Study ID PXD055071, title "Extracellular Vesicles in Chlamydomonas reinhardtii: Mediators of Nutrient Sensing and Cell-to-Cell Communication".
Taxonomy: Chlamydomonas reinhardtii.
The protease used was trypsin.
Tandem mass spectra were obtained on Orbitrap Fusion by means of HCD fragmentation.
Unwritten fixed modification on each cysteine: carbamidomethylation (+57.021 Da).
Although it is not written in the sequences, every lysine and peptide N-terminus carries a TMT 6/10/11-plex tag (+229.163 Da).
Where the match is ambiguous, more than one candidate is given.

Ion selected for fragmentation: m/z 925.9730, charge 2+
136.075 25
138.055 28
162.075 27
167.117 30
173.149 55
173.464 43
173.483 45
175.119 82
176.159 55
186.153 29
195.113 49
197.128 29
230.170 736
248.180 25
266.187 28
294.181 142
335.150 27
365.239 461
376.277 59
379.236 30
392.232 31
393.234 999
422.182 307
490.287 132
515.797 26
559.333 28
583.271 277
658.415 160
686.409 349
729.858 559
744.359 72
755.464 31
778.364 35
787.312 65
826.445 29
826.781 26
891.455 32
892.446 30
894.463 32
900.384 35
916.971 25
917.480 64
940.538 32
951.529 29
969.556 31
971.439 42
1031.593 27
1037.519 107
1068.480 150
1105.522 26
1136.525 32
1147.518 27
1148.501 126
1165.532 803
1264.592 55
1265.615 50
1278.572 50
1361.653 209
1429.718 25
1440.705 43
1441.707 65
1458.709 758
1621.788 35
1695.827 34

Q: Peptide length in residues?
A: It has 14 residues.

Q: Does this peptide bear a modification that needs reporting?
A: Negative.

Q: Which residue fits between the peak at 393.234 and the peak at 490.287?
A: The spacing comes out at 97.053. That corresponds to proline (P), residue mass 97.053.

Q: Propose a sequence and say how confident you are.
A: YPPVPPAISYDSCR (high, 99%)

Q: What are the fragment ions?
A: immonium Y 136.075 | PP-CO internal 167.117 | y1 175.119 | PP internal 195.113 | PV internal 197.128 | intact tag 230.170 | PPV internal 294.181 | y2 335.150 | a1 365.239 | PPAI internal 379.236 | b1 393.234 | y3 422.182 | b2 490.287 | y10(2+) 583.271 | a4 658.415 | b4 686.409 | y13(2+) 729.858 | y6 787.312 | y7 900.384 | parent-H2O(2+) 916.971 | y9 1068.480 | y10-H2O 1147.518 | y10-NH3 1148.501 | y10 1165.532 | y11 1264.592 | y12 1361.653 | y13-H2O 1440.705 | y13-H2O iso1 1441.707 | y13 1458.709

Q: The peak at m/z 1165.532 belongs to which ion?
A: m/z 1165.532 is identified as y10, representing the last 10 residues (PPAISYDSCR), charge 1+.